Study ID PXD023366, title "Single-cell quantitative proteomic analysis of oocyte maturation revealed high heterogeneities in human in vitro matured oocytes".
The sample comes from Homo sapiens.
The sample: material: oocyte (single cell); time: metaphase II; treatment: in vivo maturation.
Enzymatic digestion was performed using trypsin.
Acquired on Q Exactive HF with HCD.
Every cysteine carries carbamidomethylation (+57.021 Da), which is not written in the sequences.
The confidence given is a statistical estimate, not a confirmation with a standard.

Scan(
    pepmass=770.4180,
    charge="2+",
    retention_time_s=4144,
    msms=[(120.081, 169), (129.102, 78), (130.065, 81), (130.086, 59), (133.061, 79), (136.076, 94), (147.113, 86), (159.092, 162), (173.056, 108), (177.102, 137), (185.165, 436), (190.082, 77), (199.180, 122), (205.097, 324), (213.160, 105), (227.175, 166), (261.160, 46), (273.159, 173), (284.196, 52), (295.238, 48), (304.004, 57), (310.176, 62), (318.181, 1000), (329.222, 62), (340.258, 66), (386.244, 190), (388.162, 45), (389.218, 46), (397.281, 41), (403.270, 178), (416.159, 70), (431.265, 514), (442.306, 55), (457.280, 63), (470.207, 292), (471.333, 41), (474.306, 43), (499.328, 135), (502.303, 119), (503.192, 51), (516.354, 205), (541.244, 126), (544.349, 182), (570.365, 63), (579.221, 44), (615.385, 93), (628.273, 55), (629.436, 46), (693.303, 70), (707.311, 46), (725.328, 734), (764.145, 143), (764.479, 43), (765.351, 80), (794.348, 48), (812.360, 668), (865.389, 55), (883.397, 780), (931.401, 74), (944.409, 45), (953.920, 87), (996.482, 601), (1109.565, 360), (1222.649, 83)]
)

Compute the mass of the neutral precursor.
Using (m/z − 1.00728) × 2, the mass is 1538.821 Da.

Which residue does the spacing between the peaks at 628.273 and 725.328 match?
The two peaks differ by 97.055; this matches proline (P), residue mass 97.053.

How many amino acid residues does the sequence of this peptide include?
Number of residues: 14.

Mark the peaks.
120.081: imm. F
129.102: y1-H2O
130.086: y1-NH3
136.076: imm. Y
147.113: y1
177.102: a2
199.180: internal-LL-CO
205.097: b2
227.175: internal-LL
261.160: internal-FL
310.176: y2
318.181: b3
340.258: internal-LLL
403.270: a4
416.159: internal-PSAC
431.265: b4
470.207: y3
516.354: a5
541.244: y4
544.349: b5
579.221: internal-PSACY
628.273: y5
725.328: y6
794.348: y7-H2O
812.360: y7
865.389: y8-H2O
883.397: y8
996.482: y9
1109.565: y10
1222.649: y11

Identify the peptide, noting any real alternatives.
GFLLLLASPSACYK
ID confidence: 99%

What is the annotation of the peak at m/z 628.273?
Peak at m/z 628.273, assigned y5: the last 5 residues (SACYK), charge 1+.

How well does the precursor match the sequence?
The theoretical value, m/z 770.4156, yields a relative error of +3.1 ppm.

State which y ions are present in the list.
y1, y2, y3, y4, y5, y6, y7, y8, y9, y10 and y11.